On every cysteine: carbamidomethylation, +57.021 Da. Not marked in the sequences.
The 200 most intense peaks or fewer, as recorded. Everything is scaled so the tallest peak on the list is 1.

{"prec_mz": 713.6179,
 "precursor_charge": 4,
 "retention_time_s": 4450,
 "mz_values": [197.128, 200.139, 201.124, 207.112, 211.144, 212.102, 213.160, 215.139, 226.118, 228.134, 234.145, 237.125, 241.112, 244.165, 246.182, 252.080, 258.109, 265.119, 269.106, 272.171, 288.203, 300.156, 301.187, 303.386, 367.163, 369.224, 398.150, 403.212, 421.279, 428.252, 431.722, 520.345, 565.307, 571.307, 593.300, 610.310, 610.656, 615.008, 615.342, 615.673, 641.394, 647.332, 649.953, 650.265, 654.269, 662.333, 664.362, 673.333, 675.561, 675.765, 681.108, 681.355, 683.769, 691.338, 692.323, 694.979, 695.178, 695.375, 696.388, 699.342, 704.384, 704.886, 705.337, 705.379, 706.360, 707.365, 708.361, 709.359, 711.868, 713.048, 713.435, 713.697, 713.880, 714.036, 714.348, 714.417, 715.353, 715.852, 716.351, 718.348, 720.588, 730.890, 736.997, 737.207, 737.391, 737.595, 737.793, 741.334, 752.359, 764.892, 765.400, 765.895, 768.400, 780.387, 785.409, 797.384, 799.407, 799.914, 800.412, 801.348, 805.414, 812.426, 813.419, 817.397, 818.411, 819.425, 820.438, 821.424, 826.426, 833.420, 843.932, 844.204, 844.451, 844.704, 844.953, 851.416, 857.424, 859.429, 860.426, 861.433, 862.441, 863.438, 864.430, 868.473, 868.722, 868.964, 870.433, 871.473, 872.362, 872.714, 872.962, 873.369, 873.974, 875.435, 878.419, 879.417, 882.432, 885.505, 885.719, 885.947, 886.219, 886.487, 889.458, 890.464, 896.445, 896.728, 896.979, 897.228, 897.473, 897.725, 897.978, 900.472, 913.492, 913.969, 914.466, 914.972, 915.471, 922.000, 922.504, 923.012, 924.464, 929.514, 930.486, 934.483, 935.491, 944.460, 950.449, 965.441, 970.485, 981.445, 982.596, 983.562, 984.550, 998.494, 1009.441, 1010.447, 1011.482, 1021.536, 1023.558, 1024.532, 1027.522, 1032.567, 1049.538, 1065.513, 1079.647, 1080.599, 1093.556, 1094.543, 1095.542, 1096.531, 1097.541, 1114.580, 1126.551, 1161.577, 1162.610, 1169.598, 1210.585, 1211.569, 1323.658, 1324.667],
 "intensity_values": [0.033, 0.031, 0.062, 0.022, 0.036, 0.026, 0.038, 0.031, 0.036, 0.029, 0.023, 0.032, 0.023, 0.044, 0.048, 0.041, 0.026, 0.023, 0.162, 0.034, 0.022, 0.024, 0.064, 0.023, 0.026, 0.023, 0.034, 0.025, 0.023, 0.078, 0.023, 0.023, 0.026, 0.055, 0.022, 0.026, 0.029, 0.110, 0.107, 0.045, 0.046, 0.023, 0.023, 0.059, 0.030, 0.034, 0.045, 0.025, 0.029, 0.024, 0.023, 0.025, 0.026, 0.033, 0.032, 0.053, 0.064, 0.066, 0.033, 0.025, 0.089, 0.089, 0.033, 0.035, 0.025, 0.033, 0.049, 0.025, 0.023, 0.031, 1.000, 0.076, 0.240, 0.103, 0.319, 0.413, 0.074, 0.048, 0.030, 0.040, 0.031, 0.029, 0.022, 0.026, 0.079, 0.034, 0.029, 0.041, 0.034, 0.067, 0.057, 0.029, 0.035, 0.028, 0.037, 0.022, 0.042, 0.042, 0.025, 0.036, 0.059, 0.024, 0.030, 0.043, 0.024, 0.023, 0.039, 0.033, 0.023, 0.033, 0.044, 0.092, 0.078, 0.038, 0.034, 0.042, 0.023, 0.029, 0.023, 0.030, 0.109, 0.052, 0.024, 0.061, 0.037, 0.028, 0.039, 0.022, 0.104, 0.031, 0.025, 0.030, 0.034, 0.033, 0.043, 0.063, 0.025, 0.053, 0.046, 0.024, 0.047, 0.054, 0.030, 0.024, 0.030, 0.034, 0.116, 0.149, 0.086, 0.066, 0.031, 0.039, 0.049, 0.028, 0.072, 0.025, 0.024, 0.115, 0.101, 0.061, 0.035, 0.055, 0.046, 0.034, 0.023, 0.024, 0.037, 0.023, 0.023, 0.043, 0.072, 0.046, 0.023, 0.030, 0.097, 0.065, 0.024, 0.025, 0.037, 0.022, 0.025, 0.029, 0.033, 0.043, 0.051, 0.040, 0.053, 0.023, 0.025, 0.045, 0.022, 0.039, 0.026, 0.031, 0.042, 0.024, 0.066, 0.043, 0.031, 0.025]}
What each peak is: 241.112 [a2]; 246.182 [y2]; 269.106 [b2]; 398.150 [b3]; 403.212 [y7 2+]; 421.279 [int. PPLL]; 431.722 [y8 2+]; 571.307 [y5]; 615.008 [y17 3+]; 615.342 [y17 3+ M+1]; 615.673 [y17 3+ M+2]; 654.269 [b5]; 662.333 [y12 2+]; 691.338 [y6-NH3]; 706.360 [b12-H2O 2+]; 708.361 [y6]; 709.359 [y6 M+1]; 711.868 [y13 2+]; 764.892 [b13 2+]; 765.400 [b13 2+ M+1]; 765.895 [b13 2+ M+2]; 768.400 [y14 2+]; 801.348 [b6]; 805.414 [y7]; 812.426 [b14-H2O 2+]; 821.424 [b14 2+]; 862.441 [y8]; 863.438 [y8 M+1]; 872.362 [b7]; 873.369 [b7 M+1]; 913.492 [y17-NH3 2+]; 922.000 [y17 2+]; 922.504 [y17 2+ M+1]; 923.012 [y17 2+ M+2]; 1009.441 [b8]; 1010.447 [b8 M+1]; 1096.531 [y10]; 1097.541 [y10 M+1]; 1169.598 [b21 2+]; 1210.585 [y11]; 1323.658 [y12]; 1324.667 [y12 M+1]
Peptide: MHEQQFAHPPLLVLNSFGPHGMHVK (confidence 0.99)
Modified residues: none; Chemical formula: C130H195N37O32S2; Precursor mass error: +7.5 ppm; Protein match: Suppressor of SWI4 1 homolog (PPAN, Q9NQ55); Species: Homo sapiens; Observed mass: 2850.442 Da; Order not fixed by the main ion series: M1-H2, P9-L11, S16-F17, M22-H23, V24-K25

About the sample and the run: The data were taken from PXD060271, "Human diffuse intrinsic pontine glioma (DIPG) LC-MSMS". The sample originates from Homo sapiens. Conditions of this sample: material: cells; extract: anti-Flag immunoprecipitation. Digestion enzyme: trypsin. How were the spectra acquired? On Q Exactive HF, using HCD.